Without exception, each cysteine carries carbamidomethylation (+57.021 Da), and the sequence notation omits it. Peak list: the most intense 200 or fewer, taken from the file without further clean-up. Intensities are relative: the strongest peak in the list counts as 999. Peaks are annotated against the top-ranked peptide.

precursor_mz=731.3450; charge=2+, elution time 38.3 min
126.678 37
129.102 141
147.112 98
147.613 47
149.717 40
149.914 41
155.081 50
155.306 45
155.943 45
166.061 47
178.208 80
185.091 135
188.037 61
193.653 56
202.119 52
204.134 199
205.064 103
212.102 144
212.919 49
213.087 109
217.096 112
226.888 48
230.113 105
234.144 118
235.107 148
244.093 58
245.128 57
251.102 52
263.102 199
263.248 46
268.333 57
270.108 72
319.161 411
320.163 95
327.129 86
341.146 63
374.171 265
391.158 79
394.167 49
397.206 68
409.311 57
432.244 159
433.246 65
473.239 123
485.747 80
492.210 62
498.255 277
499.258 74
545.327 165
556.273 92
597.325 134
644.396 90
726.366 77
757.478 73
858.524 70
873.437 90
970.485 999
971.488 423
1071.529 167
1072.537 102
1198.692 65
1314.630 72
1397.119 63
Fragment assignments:
147.11 → y1 +K
234.14 → y2 +S
397.21 → y3 +Y
498.26 → y4 +T
597.33 → y5 +V
726.37 → y6 +E
873.44 → y7 +F
970.49 → y8 +P
485.75 → y8++
1071.53 → y9 +T
1314.63 → y11 +DQ
263.10 → b2 +FD
391.16 → b3 +Q
492.21 → b4 +T
129.10 → y1-H2O
235.11 → a2
202.12 → internal-QT-CO
212.10 → internal-QT-H2O
230.11 → internal-QT
244.09 → internal-DQ
245.13 → internal-PF
251.10 → internal-YS
374.17 → internal-PFE
473.24 → internal-PFEV
499.26 → y4 isotope
971.49 → y8 isotope
1072.54 → y9 isotope
Peptide candidates:
* FDQTPFEVTYSK (very high)
Elemental formula: C68H96N14O22
Calculated monoisotopic mass: 1460.6824 Da
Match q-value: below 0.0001
From protein: Cytochrome c assembly protein (Fjoh_2951, A5FFP0)
Location: 160-171
Species: Flavobacterium johnsoniae
Measured neutral mass: 1460.675 Da
Order not fixed by the main ion series: none

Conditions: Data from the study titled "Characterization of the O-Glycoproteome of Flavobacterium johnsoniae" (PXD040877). The sample was prepared from Flavobacterium johnsoniae UW101. Sample conditions: strain: UW101; extract: SDS-PAGE gel bands, trypsin digest. Proteins were subjected to digestion with trypsin. Instrument of acquisition: Orbitrap Fusion Lumos.